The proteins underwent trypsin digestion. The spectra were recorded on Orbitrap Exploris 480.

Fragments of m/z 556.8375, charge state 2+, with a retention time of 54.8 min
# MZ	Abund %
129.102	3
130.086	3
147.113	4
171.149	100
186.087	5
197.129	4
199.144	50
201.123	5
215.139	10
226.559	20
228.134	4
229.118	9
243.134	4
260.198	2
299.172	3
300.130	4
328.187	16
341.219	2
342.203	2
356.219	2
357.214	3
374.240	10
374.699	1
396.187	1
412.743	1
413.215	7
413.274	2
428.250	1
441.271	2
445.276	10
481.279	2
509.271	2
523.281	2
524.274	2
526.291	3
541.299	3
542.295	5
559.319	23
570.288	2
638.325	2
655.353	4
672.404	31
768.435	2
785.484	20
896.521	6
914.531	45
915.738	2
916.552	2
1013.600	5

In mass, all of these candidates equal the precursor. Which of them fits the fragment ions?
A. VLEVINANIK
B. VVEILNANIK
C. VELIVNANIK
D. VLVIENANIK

B
The b and y ion matches total 9 for A, 12 for B, 8 for C and 6 for D.

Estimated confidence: 99%
Fragment matches: 129.102 (y1-H2O) | 130.086 (y1-NH3) | 147.113 (y1) | 171.149 (a2) | 186.087 (int NA) | 199.144 (b2) | 201.123 (int VE-CO) | 215.139 (int EI-CO) | 228.134 (int LN) | 229.118 (int VE) | 243.134 (int EI) | 260.198 (y2) | 299.172 (int LNA) | 300.130 (int NAN) | 328.187 (b3) | 341.219 (int ILN) | 342.203 (int VEI) | 356.219 (int EIL) | 357.214 (y3-NH3) | 374.240 (y3) | 413.215 (int LNAN) | 413.274 (a4) | 428.250 (y4-NH3) | 441.271 (b4) | 445.276 (y4) | 542.295 (y5-NH3) | 559.319 (y5) | 672.404 (y6) | 785.484 (y7) | 896.521 (y8-H2O) | 914.531 (y8) | 1013.600 (y9)